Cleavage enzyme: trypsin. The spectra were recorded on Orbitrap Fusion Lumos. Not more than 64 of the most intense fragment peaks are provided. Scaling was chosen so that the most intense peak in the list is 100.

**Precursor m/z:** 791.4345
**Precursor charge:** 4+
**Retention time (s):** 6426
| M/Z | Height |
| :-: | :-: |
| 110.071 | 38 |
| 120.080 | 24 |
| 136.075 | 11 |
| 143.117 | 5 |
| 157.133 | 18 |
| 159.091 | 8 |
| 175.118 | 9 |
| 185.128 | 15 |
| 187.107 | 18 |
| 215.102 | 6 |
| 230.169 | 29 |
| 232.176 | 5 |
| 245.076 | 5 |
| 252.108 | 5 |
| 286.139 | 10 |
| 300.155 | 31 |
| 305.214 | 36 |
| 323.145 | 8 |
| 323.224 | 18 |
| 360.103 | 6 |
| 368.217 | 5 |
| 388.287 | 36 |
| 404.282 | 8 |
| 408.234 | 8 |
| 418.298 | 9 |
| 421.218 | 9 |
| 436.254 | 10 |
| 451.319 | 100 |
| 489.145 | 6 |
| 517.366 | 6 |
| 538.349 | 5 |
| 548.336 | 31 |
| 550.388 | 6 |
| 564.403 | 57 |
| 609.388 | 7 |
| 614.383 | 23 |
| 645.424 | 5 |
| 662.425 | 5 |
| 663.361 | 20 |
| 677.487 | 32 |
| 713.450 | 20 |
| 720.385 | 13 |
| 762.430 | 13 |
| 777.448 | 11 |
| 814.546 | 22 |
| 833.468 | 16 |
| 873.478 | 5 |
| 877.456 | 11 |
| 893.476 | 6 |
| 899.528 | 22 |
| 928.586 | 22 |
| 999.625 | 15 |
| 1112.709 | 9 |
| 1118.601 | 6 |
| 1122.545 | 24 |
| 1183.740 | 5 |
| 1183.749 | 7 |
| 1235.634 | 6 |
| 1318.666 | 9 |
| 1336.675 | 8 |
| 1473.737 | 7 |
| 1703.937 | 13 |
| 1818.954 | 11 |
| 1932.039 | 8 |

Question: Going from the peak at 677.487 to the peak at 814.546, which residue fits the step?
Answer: The match is histidine (H): gap 137.059, residue mass 137.059.

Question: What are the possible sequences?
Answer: LADVDK[+304.2071]DGLLDDEEFALANHLIK[+304.2071], very strong, 99%

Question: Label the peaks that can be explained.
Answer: {"110.07": "immonium H", "120.08": "immonium F", "157.13": "a2", "185.13": "b2", "187.11": "internal DV-28", "215.10": "internal DV", "245.08": "internal DE", "252.11": "internal NH", "286.14": "internal ADV", "300.16": "b3", "305.21": "whole tag", "323.15": "internal ANH", "360.10": "internal DDE", "451.32": "y1", "489.15": "internal DDEE", "548.34": "internal DK[+304.2071]", "564.40": "y2", "663.36": "internal DK[+304.2071]D", "677.49": "y3", "720.39": "internal DK[+304.2071]DG", "762.43": "internal DVDK[+304.2071]", "814.55": "y4", "928.59": "y5", "999.63": "y6", "1112.71": "y7", "1118.60": "b8", "1183.75": "y8", "1703.94": "y12", "1818.95": "y13", "1932.04": "y14"}

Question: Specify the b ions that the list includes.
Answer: b2, b3 and b8.

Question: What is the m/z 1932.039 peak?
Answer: m/z 1932.039 is due to y14, that is, the last 14 residues (LDDEEFALANHLIK), charge 1+.

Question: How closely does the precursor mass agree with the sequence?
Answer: The m/z should be 791.4349 in theory, so the error is -0.5 ppm.